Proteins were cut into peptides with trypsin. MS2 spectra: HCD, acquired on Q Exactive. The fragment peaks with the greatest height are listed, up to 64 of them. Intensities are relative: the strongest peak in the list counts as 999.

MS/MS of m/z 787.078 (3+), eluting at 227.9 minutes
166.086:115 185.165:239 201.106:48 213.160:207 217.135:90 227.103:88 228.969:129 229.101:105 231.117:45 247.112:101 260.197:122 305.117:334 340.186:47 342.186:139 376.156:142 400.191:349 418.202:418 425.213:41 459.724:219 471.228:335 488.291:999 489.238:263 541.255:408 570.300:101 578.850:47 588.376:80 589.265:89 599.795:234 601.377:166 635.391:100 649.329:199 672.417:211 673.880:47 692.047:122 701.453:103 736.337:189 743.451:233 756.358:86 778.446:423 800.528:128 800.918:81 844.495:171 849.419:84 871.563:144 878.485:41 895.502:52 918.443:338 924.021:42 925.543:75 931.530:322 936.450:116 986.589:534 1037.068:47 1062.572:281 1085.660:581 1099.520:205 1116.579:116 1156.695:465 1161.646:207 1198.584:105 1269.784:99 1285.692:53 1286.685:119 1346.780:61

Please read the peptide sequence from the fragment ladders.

The precursor at m/z 787.078 with charge 3+ has a neutral mass of 2358.212 Da.

y series, C-terminal residue first, counted from water plus a proton (19.018):
y2 260.197: +241.179 = perhaps K + L/I (order unknown)
y4 488.291: +228.094 = perhaps D + L/I, or E + V, or M + P, or N + N (order unknown)
y5 601.377: +113.086 = L/I
y6 672.417: +71.040 = A
y7 743.451: +71.034 = A
y8 844.495: +101.044 = T
y9 931.530: +87.035 = S
y10 1062.572: +131.042 = M
y11 1161.646: +99.074 = V
Last y ion to MH+: 1197.57 = a stretch that the mass alone does not identify

b-ion ladder, read starting at the N-terminus, from a single proton (1.007):
b2 247.112: +246.105 = perhaps M(+15.99) + V (order unknown)
b3 376.156: +129.044 = E
b5 589.265: +213.109 = perhaps G + R, or N + V (order unknown)
b6 736.337: +147.072 = F
b7 849.419: +113.082 = L/I
b8 936.450: +87.031 = S
b9 1099.520: +163.070 = Y
b10 1198.584: +99.064 = V

Putting the steps together: <gap 246.105>E<gap 213.109>FLSYVVMSTAAL<gap 228.094><gap 241.179>. This is not a full sequence. Mass does not tell L from I, so L stands for either.

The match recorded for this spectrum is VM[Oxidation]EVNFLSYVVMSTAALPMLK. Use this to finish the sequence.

Gap 246.105 -> VM[Oxidation] (246.104)
Gap 213.109 -> VN (213.111)
Gap 228.094 -> PM (228.093)
Gap 241.179 -> LK (241.179)
Calculated mass 2358.204 Da; observed 2358.212 Da.

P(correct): 99%
Fragment ions: 260.197 y2 +LK; 488.291 y4 +PM; 601.377 y5 +L; 672.417 y6 +A; 743.451 y7 +A; 844.495 y8 +T; 931.530 y9 +S; 1062.572 y10 +M; 1161.646 y11 +V; 247.112 b2 +VM[Oxidation]; 376.156 b3 +E; 589.265 b5 +VN; 736.337 b6 +F; 849.419 b7 +L; 936.450 b8 +S; 1099.520 b9 +Y; 1198.584 b10 +V; 229.101 b2-H2O; 918.443 b8-H2O; 342.186 internal-LPM